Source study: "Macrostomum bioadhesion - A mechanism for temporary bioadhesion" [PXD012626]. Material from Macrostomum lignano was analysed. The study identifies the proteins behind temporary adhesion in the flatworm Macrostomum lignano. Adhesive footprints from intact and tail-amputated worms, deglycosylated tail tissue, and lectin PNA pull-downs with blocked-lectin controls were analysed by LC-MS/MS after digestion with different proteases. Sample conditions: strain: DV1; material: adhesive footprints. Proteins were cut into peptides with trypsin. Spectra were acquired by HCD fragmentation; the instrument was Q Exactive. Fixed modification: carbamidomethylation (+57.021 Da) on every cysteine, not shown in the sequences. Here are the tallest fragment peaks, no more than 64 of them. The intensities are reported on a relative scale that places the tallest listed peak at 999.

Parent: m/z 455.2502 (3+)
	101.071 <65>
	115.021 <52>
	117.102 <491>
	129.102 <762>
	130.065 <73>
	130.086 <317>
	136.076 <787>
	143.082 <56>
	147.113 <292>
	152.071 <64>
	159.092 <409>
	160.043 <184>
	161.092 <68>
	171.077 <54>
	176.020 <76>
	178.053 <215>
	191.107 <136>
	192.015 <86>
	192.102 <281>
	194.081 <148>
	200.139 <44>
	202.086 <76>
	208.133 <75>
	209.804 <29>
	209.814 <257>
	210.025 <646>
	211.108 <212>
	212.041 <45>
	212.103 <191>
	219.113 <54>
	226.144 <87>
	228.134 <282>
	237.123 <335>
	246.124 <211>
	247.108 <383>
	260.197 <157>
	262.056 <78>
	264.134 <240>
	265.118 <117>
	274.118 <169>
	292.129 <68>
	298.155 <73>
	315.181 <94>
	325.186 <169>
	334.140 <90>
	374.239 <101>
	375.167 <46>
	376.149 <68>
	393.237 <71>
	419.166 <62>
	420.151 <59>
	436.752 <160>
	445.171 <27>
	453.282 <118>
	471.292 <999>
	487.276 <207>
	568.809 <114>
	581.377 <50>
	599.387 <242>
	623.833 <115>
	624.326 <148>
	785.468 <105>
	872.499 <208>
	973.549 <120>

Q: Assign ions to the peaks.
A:
y1 +K	147.113
y2 +L	260.197
y3 +N	374.239
y4 +P	471.292
y5 +K	599.387
y6 +W	785.468
y6²⁺	393.237
y7 +S	872.499
y7²⁺	436.752
y8 +T	973.549
y8²⁺	487.276
y8³⁺	325.186
y9²⁺ +Y	568.809
b2 +VQ	228.134
y1-H2O	129.102
y1-NH3	130.086
y4-H2O	453.282
y10-H2O²⁺	623.833
y10-NH3²⁺	624.326
b2-NH3	211.108
a2	200.139
internal PN	212.103
internal YT-CO	237.123
internal SW-CO	246.124
internal YT-H2O	247.108
internal QY-CO	264.134
internal YT	265.118
internal SW	274.118
internal QY	292.129
internal WK	315.181
internal TSW	375.167
imm(Q)	101.071
imm(Y)	136.076
imm(W)	159.092

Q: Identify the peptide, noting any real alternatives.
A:
#1 VQYTSWKPNLK (confident)